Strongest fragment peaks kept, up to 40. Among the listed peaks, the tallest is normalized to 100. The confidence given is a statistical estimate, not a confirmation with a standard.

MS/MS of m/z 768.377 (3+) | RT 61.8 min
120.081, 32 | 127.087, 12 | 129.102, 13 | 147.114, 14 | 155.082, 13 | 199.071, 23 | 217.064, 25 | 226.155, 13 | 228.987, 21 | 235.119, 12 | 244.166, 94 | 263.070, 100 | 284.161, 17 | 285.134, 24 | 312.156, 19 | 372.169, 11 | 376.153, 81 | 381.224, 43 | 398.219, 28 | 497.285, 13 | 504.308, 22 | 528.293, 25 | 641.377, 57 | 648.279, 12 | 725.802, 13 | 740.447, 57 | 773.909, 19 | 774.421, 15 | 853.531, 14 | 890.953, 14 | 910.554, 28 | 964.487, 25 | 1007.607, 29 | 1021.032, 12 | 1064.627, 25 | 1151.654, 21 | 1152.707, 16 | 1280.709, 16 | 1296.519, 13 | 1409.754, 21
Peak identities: 263.070: b2, 244.166: y2, 376.153: b3, 641.377: y5, 740.447: y6, 381.224: y3, 120.081: imm F, 1007.607: y9, 398.219: int. LFH, 910.554: y8, 964.487: y17++, 528.293: y4, 1064.627: y10, 285.134: int. FH, 199.071: b2-CH4SO, 504.308: y9++, 1151.654: y11, 1409.754: y13, 773.909: y14++, 312.156: b3-CH4SO, 1280.709: y12, 853.531: y7, 147.114: y1, 890.953: y16++, 226.155: y2-H2O, 497.285: int. VLFH, 725.802: b13++, 129.102: y1-H2O, 1296.519: b11, 155.082: int. GP, 127.087: int. GP-CO, 235.119: int. HP, 1021.032: y18++, 372.169: int. SFH
Possible sequences:
1. M(ox)DLFSFHEESGPGLVLFHPK	99%
Share of listed intensity explained: 90%
Bonds covered: 17 of 19
Precursor neutral mass: 2302.109 Da
Order not shown by the fragments: M1-D2, S5-F6

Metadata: Recorded for this sample: organism: Metallosphaera javensis; material: whole cells; treatment: none (host monoculture). The digesting enzyme was trypsin. Instrument: Orbitrap Exploris 480 (fragmentation by HCD).